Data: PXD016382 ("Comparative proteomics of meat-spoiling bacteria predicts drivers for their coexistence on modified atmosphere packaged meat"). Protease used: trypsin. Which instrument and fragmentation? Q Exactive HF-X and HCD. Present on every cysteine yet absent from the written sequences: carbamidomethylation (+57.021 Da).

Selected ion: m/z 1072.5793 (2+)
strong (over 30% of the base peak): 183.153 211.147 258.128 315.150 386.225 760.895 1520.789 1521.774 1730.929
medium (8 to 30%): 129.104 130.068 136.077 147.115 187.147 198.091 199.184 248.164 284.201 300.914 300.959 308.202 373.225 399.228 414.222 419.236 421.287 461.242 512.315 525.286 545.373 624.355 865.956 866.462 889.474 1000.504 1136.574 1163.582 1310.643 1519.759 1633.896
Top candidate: AWGVPLPIFYGEN[-17.0265]GDAIITK
Confidence: very low, 35%
Annotated peaks:
y1-H2O: 129.104
Y immonium: 136.077
y1: 147.115
int PL-CO: 183.153
int PL: 211.147
y2: 248.164
b2: 258.128
int PLP: 308.202
b3: 315.150
a4: 386.225
b4: 414.222
int PLPI: 421.287
y5: 545.373
b6: 624.355
y14++: 760.895
y16++: 865.956
y16++ iso1: 866.462
y10: 1000.504
y11: 1163.582
y12: 1310.643
y14: 1520.789
y16: 1730.929